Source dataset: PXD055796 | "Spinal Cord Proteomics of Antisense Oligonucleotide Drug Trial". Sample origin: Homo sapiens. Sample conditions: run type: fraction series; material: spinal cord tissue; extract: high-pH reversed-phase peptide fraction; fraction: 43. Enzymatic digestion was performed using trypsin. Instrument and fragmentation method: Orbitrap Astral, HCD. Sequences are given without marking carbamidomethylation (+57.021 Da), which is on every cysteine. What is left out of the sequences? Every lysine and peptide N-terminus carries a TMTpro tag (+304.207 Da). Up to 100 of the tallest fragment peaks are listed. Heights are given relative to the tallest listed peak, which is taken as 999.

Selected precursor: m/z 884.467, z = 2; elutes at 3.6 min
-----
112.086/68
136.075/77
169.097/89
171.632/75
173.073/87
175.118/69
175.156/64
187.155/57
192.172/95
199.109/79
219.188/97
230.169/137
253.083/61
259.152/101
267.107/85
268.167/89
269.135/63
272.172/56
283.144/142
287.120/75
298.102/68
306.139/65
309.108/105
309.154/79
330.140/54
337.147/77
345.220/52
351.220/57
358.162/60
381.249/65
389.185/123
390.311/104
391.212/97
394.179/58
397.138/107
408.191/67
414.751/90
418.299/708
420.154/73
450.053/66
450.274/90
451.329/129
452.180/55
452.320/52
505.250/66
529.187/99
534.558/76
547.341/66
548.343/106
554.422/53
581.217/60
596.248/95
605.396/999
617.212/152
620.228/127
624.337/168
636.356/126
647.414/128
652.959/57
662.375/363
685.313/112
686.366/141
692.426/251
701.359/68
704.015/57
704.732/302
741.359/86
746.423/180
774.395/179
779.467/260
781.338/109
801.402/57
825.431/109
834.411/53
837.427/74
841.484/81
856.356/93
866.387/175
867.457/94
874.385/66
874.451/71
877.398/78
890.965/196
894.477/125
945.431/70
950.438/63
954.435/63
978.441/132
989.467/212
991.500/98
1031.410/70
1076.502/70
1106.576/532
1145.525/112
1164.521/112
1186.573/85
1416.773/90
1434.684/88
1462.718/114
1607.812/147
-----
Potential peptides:
#1 LEDPDDSSPGK: 99%
Molecular formula: C63[13C]14H124N14[15N]4O28 | Calculated mass: 1766.9184 Da | Bond coverage: 9 of 10 | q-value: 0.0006 | From protein: Raftlin-2 (RFTN2, Q52LD8) | Protein positions: 8-18 | Stretches of unproven order: P9-G10
Annotation: [(390.311, "a1"), (418.299, "b1"), (451.329, "y1"), (505.250, "y7^2"), (547.341, "b2"), (605.396, "y3"), (662.375, "b3"), (692.426, "y4"), (779.467, "y5"), (874.451, "b5"), (894.477, "y6"), (989.467, "b6"), (991.500, "y7-H2O"), (1076.502, "b7"), (1106.576, "y8"), (1145.525, "b8-H2O")]